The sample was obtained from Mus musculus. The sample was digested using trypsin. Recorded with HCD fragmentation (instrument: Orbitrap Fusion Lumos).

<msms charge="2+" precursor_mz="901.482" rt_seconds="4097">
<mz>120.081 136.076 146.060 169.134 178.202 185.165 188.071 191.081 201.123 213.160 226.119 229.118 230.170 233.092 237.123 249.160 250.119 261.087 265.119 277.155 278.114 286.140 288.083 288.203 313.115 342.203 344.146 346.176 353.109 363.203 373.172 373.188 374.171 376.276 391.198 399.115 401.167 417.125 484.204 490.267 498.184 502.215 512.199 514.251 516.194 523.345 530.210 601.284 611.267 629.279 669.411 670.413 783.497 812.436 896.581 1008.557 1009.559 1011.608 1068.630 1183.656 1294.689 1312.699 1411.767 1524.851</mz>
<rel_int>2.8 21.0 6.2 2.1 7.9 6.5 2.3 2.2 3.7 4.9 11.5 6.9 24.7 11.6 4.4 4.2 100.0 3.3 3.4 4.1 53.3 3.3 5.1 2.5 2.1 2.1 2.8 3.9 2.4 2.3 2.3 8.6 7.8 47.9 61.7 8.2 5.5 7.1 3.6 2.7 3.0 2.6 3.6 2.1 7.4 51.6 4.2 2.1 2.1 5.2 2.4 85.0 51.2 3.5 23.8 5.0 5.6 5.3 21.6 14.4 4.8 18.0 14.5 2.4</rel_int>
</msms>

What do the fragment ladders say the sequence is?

Precursor: m/z 901.482; charge: 2+; neutral mass: 1800.949 Da.

y ions, from the C-terminus, starting at water plus a proton (19.018):
y1 376.276: +357.258 = K(+229.16)
y2 523.345: +147.069 = F
y3 670.413: +147.068 = F
y4 783.497: +113.084 = L/I
y5 896.581: +113.084 = L/I
y6 1011.608: +115.027 = D
y7 1068.630: +57.022 = G
y8 1183.656: +115.026 = D
y9 1312.699: +129.043 = E
y10 1411.767: +99.068 = V
y11 1524.851: +113.084 = L/I
End of the y ladder to MH+: 277.11 = a gap that may be N + Y (this step gives no order)

b ladder, starting at 1.007 for a proton, read from the N-terminus:
b2 278.114: +277.107 = a gap that may be N + Y (this step gives no order)
b3 391.198: +113.084 = L/I
b4 490.267: +99.069 = V

Putting the steps together: (277.107 Da)LVEDGDLLFFK(tmt). This is not a full sequence. L is written for L/I.

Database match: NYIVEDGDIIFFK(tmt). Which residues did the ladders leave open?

NY weighs 277.106, for the gap of 277.107.
Whole peptide: calculated 1800.950 Da, measured 1800.949.

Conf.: 99%
Assignments: 120.081 [Imm-F]; 136.076 [Imm-Y]; 185.165 [IV-CO internal]; 201.123 [VE-CO internal]; 213.160 [IV internal]; 229.118 [VE internal]; 230.170 [intact tag]; 249.160 [YI-CO internal]; 250.119 [a(2)+]; 261.087 [b(2)-NH3+]; 277.155 [YI internal]; 278.114 [b(2)+]; 286.140 [GDI internal]; 288.083 [DGD internal]; 342.203 [IVE internal]; 344.146 [VED internal]; 363.203 [a(3)+]; 373.188 [b(3)-H2O+]; 374.171 [b(3)-NH3+]; 376.276 [y(1)+]; 391.198 [b(3)+]; 401.167 [VEDG internal]; 417.125 [EDGD internal]; 490.267 [b(4)+]; 523.345 [y(2)+]; 670.413 [y(3)+]; 783.497 [y(4)+]; 896.581 [y(5)+]; 1011.608 [y(6)+]; 1068.630 [y(7)+]; 1183.656 [y(8)+]; 1294.689 [y(9)-H2O+]; 1312.699 [y(9)+]; 1411.767 [y(10)+]; 1524.851 [y(11)+]